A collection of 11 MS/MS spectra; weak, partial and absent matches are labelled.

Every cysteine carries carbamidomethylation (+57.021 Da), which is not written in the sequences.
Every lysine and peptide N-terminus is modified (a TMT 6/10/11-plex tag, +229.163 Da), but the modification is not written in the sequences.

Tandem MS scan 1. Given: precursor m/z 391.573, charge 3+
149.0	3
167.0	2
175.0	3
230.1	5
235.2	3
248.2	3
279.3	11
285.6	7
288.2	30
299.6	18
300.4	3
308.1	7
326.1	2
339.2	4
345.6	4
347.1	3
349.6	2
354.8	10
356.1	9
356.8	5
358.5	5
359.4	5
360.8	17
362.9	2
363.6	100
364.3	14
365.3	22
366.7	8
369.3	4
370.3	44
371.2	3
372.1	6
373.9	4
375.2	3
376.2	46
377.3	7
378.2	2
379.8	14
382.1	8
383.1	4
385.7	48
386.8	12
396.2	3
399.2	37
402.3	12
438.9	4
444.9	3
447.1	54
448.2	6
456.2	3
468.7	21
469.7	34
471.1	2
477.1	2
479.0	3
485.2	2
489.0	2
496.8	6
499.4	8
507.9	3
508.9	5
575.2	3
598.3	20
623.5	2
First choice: AAPEQAK - high
Elemental formula: C46[13C]8H91N11[15N]2O15 | Calculated mass: 1171.6967 Da
Peak identities:
mz,ion
363.6,b5++
447.1,y2+
385.7,precursor-H2O+++
376.2,y1+
399.2,b6++
288.2,y3++
598.3,b4+
299.6,b4++
354.8,b5-H2O++
377.3,y1+ 13C
448.2,y2+ 13C
372.1,b2+

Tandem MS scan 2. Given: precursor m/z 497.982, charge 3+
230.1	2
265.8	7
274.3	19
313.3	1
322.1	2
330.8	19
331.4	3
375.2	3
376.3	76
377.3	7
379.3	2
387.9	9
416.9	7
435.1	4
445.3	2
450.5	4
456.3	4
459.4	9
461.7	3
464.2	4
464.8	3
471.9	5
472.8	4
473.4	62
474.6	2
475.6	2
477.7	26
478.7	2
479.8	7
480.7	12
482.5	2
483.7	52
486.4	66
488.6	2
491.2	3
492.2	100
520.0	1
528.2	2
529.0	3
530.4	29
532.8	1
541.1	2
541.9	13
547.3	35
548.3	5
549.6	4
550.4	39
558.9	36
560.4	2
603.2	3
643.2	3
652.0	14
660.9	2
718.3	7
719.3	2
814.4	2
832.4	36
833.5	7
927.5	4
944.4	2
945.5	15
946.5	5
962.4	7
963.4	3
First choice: GYIVGINLGK - high or GYIVGILNGK - very low
Elemental formula: C64[13C]8H120N14[15N]2O17 | Calculated mass: 1490.9226 Da
Peak identities (top candidate):
mz,ion
492.2,precursor-H2O+++
376.3,y1+
832.4,b6+
558.9,b9++
530.4,b8++
330.8,y4++
377.3,y1+ 13C
833.5,b6+ 13C
416.9,b6++

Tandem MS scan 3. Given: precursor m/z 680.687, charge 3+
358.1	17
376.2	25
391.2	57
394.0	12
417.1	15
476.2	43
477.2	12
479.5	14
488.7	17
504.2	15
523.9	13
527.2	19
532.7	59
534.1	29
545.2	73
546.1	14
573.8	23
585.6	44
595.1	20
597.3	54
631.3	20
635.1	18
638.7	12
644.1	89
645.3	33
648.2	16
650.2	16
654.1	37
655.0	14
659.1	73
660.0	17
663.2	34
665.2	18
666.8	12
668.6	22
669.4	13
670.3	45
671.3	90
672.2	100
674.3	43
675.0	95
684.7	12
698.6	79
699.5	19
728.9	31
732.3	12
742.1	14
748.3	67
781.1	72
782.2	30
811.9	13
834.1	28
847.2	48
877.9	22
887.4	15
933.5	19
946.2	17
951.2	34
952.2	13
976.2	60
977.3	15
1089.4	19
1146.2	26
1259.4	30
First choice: QCLTDELGLHVQQNR - very high
Elemental formula: C82[13C]4H143N26[15N]O28S | Calculated mass: 2039.0421 Da
Peak identities:
mz,ion
644.1,y5+
698.6,b10++
545.2,b7++ or y4+
781.1,y6+
748.3,b11++
976.2,b6+
532.7,y9++
391.2,y6++
597.3,y10++
847.2,b5+
476.2,y8++
951.2,y8+
1259.4,b9+
782.2,y6+ 13C
1146.2,b8+
573.8,b8++
1089.4,b7+
933.5,b14++
358.1,b1+
417.1,y3+
977.3,b6+ 13C
952.2,y8+ 13C

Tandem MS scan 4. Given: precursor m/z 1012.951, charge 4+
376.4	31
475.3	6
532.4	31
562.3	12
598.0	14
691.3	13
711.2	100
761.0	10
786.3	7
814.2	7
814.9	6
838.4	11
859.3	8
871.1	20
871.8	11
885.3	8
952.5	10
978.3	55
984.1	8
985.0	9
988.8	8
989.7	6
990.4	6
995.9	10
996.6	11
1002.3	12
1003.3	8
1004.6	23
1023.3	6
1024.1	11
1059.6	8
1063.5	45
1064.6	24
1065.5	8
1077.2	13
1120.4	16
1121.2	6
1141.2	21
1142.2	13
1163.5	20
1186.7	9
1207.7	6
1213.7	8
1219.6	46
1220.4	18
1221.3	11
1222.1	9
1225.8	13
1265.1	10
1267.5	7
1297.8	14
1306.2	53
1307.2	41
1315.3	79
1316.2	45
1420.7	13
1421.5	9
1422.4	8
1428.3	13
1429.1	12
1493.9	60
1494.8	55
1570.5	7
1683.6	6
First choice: GPSSQEDESGGLEDS(ph)PDRGACSTPEMPQFESVK - low or GPSSQEDES(ph)GGLEDSPDRGACSTPEMPQFESVK - very low or GPSSQEDESGGLEDSPDRGACST(ph)PEMPQFESVK - very low or GPSS(ph)QEDESGGLEDSPDRGACSTPEMPQFESVK - very low
Peak identities (top candidate):
mz,ion
711.2,y10++
1315.3,b23++
1493.9,b26++
1306.2,b23-H2O++
1063.5,y7+
532.4,y7++
376.4,y1+
1064.6,y7+ 13C
1141.2,b20++
598.0,y8++
691.3,y4+
1077.2,b18++
1428.3,b25++
1420.7,y10+
562.3,y3+
838.4,y5+
1421.5,y10+ 13C
1059.6,b8+
475.3,y2+

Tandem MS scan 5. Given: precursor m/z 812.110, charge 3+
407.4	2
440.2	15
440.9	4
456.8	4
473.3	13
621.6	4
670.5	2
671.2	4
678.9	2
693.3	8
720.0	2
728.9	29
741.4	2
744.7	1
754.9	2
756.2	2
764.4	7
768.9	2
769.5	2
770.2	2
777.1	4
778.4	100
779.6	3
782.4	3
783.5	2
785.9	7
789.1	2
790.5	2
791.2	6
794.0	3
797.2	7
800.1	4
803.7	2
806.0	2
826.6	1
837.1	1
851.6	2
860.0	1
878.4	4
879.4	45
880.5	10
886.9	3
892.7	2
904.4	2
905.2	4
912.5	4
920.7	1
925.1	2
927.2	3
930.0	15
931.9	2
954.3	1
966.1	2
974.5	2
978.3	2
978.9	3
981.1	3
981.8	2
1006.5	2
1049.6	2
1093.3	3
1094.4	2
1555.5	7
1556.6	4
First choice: MWIQECNGHAVPPLVPK - high
Elemental formula: C105[13C]8H178N26[15N]2O27S2 | Calculated mass: 2433.3067 Da
Peak identities:
mz,ion
778.4,b11++
879.4,y6+
728.9,b10++
440.2,y6++
473.3,y2+
880.5,y6+ 13C
693.3,b9++
1555.5,b11+
764.4,y5-H2O+
1556.6,b11+ 13C
782.4,y5+
720.0,b10-H2O++
1049.6,y8+

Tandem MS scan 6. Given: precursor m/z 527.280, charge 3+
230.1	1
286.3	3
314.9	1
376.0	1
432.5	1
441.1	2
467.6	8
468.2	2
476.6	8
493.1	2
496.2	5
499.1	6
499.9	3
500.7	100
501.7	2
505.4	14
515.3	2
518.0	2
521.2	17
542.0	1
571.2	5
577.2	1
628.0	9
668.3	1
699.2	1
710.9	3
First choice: IAPPDGTAGPPDSR - low
Peak identities:
mz,ion
521.2,precursor-H2O+++
505.4,b9++
628.0,y6+
467.6,b8-H2O++
476.6,b8++
496.2,b9-H2O++
571.2,y5+
286.3,y5++
441.1,b7++

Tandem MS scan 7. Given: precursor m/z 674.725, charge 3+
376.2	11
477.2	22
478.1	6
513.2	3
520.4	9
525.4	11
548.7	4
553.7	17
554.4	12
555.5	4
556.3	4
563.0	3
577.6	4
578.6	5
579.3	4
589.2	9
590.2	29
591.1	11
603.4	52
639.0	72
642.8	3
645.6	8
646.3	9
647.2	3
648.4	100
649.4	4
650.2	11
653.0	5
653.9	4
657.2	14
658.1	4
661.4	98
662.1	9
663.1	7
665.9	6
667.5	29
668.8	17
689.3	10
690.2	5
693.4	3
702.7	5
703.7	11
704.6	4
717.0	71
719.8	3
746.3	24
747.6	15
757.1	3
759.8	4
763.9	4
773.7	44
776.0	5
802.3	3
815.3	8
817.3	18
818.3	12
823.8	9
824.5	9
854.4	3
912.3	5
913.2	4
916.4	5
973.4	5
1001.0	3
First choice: MYFIQHGVAGVITK - very high
Elemental formula: C89[13C]8H154N20[15N]2O22S | Calculated mass: 2021.1538 Da
Peak identities:
mz,ion
639.0,b9++
717.0,b11++
603.4,b8++
773.7,b12++
590.2,y3+
667.5,b10++ or y11-H2O++
746.3,y5+
477.2,y2+
817.3,y6+
668.8,precursor-H2O+++
553.7,b7++
818.3,y6+ 13C
376.2,y1+
525.4,b6++
591.1,y3+ 13C
689.3,y4+
823.8,b13++
478.1,y2+ 13C
973.4,y8+
912.3,b5+
916.4,y7+
690.2,y4+ 13C

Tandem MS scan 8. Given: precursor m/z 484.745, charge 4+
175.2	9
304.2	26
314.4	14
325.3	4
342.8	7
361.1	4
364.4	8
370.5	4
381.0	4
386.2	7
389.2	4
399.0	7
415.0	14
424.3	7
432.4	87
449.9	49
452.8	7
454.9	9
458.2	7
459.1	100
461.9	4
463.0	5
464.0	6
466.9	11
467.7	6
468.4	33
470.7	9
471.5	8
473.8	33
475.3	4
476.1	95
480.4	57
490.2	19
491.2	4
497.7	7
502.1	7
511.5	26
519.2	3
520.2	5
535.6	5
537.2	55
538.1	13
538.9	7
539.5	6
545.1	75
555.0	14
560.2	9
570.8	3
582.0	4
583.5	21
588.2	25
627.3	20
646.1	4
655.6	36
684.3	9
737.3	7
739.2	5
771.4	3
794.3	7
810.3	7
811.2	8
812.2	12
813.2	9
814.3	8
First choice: RGPGAAGPGASGSGHGEER - very high
Elemental formula: C75[13C]4H127N28[15N]O28 | Calculated mass: 1934.9510 Da
Peak identities:
mz,ion
476.1,b9++
545.1,b17+++
480.4,precursor-H2O++++
655.6,b14++
511.5,b10++
304.2,y2+
588.2,b18+++
583.5,b12++
627.3,y5+
490.2,y4+
555.0,b11++
314.4,y5++
466.9,b9-H2O++
175.2,y1+
684.3,y6+
458.2,y9++
491.2,y4+ 13C
570.8,y12++
771.4,y7+

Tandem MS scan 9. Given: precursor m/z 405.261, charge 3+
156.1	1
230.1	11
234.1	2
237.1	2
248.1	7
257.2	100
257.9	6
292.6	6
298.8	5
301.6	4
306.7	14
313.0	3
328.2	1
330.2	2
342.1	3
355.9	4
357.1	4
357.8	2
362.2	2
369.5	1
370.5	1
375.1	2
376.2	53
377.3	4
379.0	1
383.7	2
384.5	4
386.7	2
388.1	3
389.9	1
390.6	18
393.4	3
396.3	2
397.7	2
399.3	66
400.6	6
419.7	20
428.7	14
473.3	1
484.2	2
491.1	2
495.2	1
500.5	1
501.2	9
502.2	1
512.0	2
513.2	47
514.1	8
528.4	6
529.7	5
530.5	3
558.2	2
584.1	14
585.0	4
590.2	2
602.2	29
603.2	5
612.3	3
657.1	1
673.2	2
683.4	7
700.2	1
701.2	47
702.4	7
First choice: GTITVHK - very high
Elemental formula: C49[13C]8H98N12[15N]2O14 | Calculated mass: 1212.7596 Da
Peak identities:
mz,ion
257.2,y2++
399.3,precursor-H2O+++
376.2,y1+
513.2,y2+
701.2,b5+
602.2,b4+
419.7,b6++
306.7,y3++
501.2,b3+
514.1,y2+ 13C
702.4,b5+ 13C
603.2,b4+ 13C
357.1,y4++
377.3,y1+ 13C
301.6,b4++
388.1,b2+
612.3,y3+
502.2,b3+ 13C

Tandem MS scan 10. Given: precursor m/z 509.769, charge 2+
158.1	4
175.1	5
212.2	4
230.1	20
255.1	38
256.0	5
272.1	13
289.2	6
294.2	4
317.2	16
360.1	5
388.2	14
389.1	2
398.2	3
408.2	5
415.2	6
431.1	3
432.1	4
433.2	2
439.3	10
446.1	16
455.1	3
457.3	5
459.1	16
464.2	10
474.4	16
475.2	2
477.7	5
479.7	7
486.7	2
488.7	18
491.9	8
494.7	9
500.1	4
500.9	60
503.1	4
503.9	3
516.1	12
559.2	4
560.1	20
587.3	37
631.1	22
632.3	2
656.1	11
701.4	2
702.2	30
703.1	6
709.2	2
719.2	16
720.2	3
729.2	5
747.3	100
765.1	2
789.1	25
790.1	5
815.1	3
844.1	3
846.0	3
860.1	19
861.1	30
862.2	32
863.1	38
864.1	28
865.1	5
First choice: SAAGACPR - very high
Elemental formula: C38[13C]4H72N13[15N]O13S | Calculated mass: 1017.5229 Da
Peak identities:
mz,ion
747.3,b6+
500.9,precursor-H2O++
587.3,b5+
702.2,y7+
631.1,y6+
560.1,y5+
459.1,b3+
317.2,b1+
388.2,b2+
272.1,y2+
516.1,b4+
415.2,y3-NH3+
703.1,y7+ 13C
289.2,a1+
360.1,a2+
175.1,y1+
729.2,b6-H2O+
432.1,y3+
503.1,y4+
632.3,y6+ 13C
389.1,b2+ 13C

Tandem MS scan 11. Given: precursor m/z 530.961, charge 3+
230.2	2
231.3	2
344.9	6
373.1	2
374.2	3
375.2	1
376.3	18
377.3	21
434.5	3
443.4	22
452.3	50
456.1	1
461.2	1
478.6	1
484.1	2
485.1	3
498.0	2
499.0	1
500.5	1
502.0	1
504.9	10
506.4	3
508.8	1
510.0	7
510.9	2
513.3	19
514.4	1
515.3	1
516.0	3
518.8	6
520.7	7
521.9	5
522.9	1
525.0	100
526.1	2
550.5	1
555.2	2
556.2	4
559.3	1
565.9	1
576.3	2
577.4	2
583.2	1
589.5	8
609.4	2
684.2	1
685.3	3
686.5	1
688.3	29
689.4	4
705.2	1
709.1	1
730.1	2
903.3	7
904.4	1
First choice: LFVVPTDESQAR - high
Elemental formula: C68[13C]4H116N17[15N]O22 | Calculated mass: 1589.8616 Da
Peak identities:
mz,ion
525.0,precursor-H2O+++
452.3,y8++
688.3,b4+
589.5,b3+
903.3,y8+
689.4,b4+ 13C
374.2,y3+
609.4,b9++
904.4,y8+ 13C

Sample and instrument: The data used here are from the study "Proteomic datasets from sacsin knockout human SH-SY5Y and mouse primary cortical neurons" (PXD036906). The sample was taken from Mus musculus. Proteins were cut into peptides with trypsin. Fragmentation type: CID. Expect fragment mass errors of up to 0.5 m/z.